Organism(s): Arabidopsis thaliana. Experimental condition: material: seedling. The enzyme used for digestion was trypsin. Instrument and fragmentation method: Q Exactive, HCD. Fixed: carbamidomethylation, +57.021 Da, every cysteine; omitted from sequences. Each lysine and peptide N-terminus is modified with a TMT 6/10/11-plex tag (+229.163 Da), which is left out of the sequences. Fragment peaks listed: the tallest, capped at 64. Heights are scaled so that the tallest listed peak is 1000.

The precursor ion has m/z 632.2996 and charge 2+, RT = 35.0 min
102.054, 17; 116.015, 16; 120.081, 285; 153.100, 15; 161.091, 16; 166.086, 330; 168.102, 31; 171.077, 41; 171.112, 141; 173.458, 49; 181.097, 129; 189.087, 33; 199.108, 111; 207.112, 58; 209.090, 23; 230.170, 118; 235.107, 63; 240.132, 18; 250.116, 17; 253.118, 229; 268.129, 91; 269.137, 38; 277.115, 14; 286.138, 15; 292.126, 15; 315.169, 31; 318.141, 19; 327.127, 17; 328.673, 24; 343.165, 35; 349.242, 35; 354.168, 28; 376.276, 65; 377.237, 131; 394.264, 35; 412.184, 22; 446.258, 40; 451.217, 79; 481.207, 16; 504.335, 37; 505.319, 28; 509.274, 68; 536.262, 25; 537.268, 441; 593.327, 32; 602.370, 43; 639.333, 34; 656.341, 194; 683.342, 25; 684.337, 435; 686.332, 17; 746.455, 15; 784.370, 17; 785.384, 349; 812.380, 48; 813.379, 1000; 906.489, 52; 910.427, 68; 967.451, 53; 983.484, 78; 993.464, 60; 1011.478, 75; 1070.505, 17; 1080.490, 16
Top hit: FCFEPTSF (99%)
Modifications: only the fixed ones
Precursor mass error: +0.2 ppm
Precursor neutral mass: 1262.585 Da
Order not shown by the fragments: none
Peaks accounted for:
102.054 immonium E
120.081 immonium F
161.091 int TS-CO
166.086 y1
171.077 int TS-H2O
171.112 int PT-CO
181.097 int PT-H2O
189.087 int TS
199.108 int PT
230.170 whole tag
235.107 y2-H2O
253.118 y2
268.129 int PTS-H2O
277.115 int FE
286.138 int PTS
349.242 a1
354.168 y3
377.237 b1
451.217 y4
509.274 a2
537.268 b2
656.341 a3
684.337 b3
785.384 a4
813.379 b4
910.427 b5
983.484 a6
993.464 b6-H2O
1011.478 b6
1080.490 b7-H2O